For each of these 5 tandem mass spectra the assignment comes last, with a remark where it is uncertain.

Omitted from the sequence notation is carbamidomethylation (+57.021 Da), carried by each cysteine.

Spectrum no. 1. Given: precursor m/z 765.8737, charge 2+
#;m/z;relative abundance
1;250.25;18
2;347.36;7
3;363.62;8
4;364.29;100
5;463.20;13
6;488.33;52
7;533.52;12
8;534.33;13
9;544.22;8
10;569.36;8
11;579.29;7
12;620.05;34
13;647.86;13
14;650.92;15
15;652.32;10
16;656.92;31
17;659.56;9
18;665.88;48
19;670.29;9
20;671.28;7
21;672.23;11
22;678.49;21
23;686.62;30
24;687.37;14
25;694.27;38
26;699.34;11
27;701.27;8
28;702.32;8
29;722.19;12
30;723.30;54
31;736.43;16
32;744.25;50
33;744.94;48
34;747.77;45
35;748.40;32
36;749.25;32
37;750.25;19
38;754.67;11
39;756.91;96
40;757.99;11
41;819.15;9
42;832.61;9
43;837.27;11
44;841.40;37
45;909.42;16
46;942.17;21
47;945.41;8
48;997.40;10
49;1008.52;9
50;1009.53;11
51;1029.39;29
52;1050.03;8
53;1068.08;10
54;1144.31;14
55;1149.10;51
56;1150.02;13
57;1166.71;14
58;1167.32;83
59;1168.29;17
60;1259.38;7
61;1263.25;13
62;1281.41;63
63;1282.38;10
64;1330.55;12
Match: VTWDSTFCAVNPK[+6.0201] [almost certain]
Mods: a heavy SILAC label on K13
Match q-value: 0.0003
Protein match: Coronin-1B (Coro1b, Q9WUM3)
Matched peaks:
y2: 250.25
y3: 364.29
y4: 463.20
y5: 534.33
y6: 694.27
y7: 841.40
y8: 942.17
y9: 1029.39
y10: 1144.31
y11: 1330.55
y11^2+: 665.88
b7: 837.27
b8: 997.40
b10: 1167.32
b11: 1281.41
b6-H2O: 672.23
b7-H2O: 819.15
prec-H2O^2+: 756.91
b10 isotope: 1168.29
b11 isotope: 1282.38

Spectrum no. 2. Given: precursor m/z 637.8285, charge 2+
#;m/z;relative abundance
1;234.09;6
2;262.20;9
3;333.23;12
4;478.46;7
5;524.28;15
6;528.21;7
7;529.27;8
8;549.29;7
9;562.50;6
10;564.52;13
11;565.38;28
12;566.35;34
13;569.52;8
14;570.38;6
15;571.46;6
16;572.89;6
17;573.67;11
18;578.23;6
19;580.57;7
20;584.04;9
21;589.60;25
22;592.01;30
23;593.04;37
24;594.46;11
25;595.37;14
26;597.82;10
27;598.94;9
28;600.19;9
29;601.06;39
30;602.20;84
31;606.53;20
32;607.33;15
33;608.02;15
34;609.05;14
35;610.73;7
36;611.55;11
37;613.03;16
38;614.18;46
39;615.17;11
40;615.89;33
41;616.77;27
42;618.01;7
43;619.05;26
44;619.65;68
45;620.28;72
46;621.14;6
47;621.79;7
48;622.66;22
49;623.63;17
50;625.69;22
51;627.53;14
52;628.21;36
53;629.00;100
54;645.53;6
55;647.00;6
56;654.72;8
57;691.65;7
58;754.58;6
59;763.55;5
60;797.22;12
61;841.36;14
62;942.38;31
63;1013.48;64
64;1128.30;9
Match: NFATSLYSMIK [more likely than not]
Matched peaks:
y4: 478.46
y6: 754.58
y7: 841.36
y8: 942.38
y9: 1013.48
b2: 262.20
b3: 333.23
b7: 797.22
a2: 234.09
prec-H2O^2+: 629.00

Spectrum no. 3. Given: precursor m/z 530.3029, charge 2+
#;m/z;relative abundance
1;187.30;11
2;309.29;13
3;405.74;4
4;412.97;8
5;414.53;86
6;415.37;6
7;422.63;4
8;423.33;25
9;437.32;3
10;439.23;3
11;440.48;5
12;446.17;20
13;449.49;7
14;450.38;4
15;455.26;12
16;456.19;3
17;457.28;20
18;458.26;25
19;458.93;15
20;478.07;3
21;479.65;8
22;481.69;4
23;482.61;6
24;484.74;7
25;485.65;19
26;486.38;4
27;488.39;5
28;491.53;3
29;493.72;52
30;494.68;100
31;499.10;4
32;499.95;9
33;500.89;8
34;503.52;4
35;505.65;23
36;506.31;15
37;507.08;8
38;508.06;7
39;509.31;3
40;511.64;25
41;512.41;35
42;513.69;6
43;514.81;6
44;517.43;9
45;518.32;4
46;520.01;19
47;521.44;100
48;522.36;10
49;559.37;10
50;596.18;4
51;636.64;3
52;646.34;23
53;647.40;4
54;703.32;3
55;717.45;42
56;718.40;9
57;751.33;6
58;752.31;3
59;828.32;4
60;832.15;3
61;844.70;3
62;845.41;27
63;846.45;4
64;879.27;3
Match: TLQASLHQR[+6.0201] [almost certain]
Mods: a heavy SILAC label on R9
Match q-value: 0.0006
Protein match: Early endosome antigen 1 (Eea1, Q8BL66)
Matched peaks:
y2: 309.29
y3: 446.17
y4: 559.37
y5: 646.34
y6: 717.45
y7: 845.41
y7^2+: 423.33
b7: 751.33
a2: 187.30
b4 or y7-H2O^2+: 414.53
prec-H2O^2+: 521.44
y5 isotope: 647.40
y6 isotope: 718.40
b7 isotope: 752.31
y7 isotope: 846.45

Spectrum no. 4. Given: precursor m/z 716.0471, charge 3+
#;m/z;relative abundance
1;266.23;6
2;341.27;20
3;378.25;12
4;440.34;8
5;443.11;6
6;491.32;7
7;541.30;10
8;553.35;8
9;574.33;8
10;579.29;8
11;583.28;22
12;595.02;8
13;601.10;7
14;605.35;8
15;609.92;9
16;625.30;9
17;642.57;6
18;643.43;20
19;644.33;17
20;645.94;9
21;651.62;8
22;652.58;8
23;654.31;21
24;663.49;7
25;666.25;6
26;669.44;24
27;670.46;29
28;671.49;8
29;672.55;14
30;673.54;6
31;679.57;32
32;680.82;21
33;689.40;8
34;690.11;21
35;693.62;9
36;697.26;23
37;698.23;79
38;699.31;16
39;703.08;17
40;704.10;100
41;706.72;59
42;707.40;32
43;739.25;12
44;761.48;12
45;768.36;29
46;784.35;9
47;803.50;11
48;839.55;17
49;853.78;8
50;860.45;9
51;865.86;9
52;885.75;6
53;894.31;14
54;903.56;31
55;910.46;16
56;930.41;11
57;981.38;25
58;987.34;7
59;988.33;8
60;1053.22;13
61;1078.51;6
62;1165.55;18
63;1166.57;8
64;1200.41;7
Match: TGQEYK[+6.0201]PGNPSAAAVQTVSTK[+6.0201] [almost certain]
Mods: a heavy SILAC label on K6 and a heavy SILAC label on K21
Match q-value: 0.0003
Protein match: Bifunctional glutamate/proline--tRNA ligase (Eprs1, Q8CGC7)
Matched peaks:
y3: 341.27
y4: 440.34
y5: 541.30
y7: 768.36
y8: 839.55
y9: 910.46
y16^2+: 784.35
y17^2+: 865.86
y18^2+: 930.41
y19^3+: 663.49
b5: 579.29
b9: 981.38
b10: 1078.51
b13^2+: 654.31
b14^2+: 690.11
b15^2+: 739.25
b16^2+: 803.50
b17^2+: 853.78
b18^2+: 903.56
b12-H2O^2+: 609.92
b11-H2O^2+ or y12-H2O^2+: 574.33
y12^2+ or b11^2+: 583.28
y12 or b11: 1165.55

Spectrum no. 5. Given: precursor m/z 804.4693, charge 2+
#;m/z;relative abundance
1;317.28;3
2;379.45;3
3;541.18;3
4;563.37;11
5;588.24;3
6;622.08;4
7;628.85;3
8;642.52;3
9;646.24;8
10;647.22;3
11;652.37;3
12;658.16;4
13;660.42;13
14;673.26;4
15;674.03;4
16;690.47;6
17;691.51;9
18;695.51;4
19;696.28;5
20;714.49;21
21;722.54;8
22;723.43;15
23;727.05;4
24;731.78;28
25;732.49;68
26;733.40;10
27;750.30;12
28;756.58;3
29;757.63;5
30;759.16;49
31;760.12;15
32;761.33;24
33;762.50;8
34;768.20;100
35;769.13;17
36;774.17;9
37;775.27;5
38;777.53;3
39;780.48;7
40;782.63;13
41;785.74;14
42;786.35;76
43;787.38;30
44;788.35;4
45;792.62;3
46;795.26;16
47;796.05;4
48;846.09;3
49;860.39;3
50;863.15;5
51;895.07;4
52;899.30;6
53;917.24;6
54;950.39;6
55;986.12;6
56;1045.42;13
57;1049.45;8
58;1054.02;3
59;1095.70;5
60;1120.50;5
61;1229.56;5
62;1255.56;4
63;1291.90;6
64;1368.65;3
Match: TLTTAAVSTAQPILSK[+6.0201] [highly likely]
Mods: a heavy SILAC label on K16
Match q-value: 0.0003
Protein match: Perilipin-3 (Plin3, Q9DBG5)
Matched peaks:
y5: 563.37
y6: 691.51
b11: 1045.42
b13: 1255.56
b14: 1368.65
b6-H2O: 541.18
prec-H2O^2+: 795.26

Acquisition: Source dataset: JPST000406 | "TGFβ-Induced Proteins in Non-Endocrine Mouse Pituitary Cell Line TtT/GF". The sample under study is from Mus musculus. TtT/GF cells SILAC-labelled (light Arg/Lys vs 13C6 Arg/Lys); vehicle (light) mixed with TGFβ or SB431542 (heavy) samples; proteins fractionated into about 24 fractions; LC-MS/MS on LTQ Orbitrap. Digested with trypsin. Spectra were acquired on LTQ Orbitrap. Fragment tolerance: 0.5 m/z.